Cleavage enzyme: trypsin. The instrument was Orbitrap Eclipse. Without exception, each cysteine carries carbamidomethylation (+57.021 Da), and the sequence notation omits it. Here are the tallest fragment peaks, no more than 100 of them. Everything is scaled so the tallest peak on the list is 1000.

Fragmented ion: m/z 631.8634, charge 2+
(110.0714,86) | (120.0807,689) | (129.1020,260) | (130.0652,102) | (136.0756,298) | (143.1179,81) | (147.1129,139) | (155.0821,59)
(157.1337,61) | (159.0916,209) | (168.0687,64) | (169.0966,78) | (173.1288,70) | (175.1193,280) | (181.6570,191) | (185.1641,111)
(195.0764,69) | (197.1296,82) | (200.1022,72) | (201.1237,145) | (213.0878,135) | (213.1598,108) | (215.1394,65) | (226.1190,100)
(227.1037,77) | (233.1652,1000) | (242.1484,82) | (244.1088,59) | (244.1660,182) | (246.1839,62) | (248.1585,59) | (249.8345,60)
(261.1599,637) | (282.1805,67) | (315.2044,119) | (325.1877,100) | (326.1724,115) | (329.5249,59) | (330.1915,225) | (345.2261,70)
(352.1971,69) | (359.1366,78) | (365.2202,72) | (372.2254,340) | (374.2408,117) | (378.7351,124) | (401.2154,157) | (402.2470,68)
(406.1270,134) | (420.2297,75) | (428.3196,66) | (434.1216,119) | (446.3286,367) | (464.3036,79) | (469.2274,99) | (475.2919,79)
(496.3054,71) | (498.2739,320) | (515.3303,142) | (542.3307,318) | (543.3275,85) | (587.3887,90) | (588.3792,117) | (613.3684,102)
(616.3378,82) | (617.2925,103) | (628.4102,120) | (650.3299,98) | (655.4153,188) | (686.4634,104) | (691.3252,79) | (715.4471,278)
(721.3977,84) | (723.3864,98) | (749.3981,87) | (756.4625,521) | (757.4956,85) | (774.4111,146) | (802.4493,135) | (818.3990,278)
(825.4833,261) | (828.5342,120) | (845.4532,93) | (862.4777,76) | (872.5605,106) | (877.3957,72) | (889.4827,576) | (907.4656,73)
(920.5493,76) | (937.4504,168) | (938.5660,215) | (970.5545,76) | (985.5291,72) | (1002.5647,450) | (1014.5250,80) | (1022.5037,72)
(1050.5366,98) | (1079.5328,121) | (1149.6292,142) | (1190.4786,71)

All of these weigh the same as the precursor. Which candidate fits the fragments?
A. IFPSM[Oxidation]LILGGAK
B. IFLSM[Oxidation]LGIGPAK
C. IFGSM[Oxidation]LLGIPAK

The answer is B. Matched fragment ions of the b and y series: 4 for A, 12 for B and 5 for C.

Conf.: confident
Peak labels:
a2+: 233.1652
imm F: 120.0807
b2+: 261.1599
y9+: 889.4827
y10+: 1002.5647
y4+: 372.2254
y6+: 542.3307
y9-CH4SO+: 825.4833
y1-H2O+: 129.1020
y10-CH4SO+: 938.5660
y7+: 655.4153
y2-NH3+: 201.1237
y11+: 1149.6292
y1+: 147.1129
y8+: 802.4493
y3+: 315.2044
b3+: 374.2408
internal GIGP: 325.1877
internal GPA: 226.1190
b6+: 721.3977